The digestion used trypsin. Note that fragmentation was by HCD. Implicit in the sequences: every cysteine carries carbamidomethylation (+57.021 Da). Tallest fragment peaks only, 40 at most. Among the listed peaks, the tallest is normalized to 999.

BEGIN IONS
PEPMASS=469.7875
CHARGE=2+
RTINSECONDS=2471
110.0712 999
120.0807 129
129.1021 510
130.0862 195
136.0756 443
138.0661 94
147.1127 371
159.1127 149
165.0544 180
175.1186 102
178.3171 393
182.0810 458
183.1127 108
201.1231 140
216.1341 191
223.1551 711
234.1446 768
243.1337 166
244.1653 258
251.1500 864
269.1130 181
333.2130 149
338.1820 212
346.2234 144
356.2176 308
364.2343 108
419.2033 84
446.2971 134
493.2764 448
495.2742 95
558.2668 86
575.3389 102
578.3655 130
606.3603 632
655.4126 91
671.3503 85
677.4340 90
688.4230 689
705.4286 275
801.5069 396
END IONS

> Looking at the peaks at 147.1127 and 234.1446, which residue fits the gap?
The gap is 87.0319, which matches serine (S), residue mass 87.0320.

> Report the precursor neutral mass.
By the relation M = (m/z − 1.00728) × 2, M is 937.560 Da.

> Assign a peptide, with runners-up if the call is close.
HLLELVSK 99%

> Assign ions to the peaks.
H immonium at 110.07; y1-H2O at 129.10; y1-NH3 at 130.09; y1 at 147.11; y2-H2O at 216.13; a2 at 223.16; y2 at 234.14; internal LE at 243.13; b2 at 251.15; y3 at 333.21; b3-H2O at 346.22; internal LLE at 356.22; b3 at 364.23; y4 at 446.30; b4 at 493.28; y5 at 575.34; a5 at 578.37; b5 at 606.36; a6 at 677.43; y6 at 688.42; b6 at 705.43; y7 at 801.51

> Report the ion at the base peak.
That's H immonium at m/z 110.0712, in other words the immonium ion of histidine.

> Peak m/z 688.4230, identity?
The identity of the m/z 688.4230 peak is y6: the last 6 residues (LELVSK), charge 1+.

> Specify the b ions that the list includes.
b2, b3, b4, b5 and b6.

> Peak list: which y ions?
y1, y2, y3, y4, y5, y6 and y7.